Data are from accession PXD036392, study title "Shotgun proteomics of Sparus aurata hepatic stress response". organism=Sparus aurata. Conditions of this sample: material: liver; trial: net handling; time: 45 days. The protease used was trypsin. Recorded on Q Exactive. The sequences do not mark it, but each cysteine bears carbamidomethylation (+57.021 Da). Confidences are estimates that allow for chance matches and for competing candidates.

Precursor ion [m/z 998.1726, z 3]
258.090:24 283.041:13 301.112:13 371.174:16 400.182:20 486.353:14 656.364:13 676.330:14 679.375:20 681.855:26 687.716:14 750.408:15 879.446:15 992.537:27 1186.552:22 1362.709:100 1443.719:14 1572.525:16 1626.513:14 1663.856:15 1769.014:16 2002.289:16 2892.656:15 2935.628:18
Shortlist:
1) GENVATSEVADILTMVPCILEANVYGVK (0.90)
Formula: C130H214N32O44S2 | Monoisotopic mass: 2991.4933 Da | Share of listed intensity explained: 61% | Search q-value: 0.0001 | Protein: long-chain-fatty-acid--CoA ligase (zgc:101540, A0A671VUI8) | Location: 494-521 | Species: Sparus aurata | Measured neutral mass: 2991.496 Da | Stretches of unproven order: G1-N3, A5-I12, L13-V16, P17-I19, N23-K28
Identified fragments:
| m/z | ion |
|---|---|
| 679.38 | y6 |
| 750.41 | y7 |
| 879.45 | y8 |
| 992.54 | y9 |
| 1362.71 | y12 |
| 681.86 | y12 2+ |
| 301.11 | b3 |
| 400.18 | b4 |
| 1186.55 | b12 |
| 258.09 | int PC |
| 371.17 | int PCI |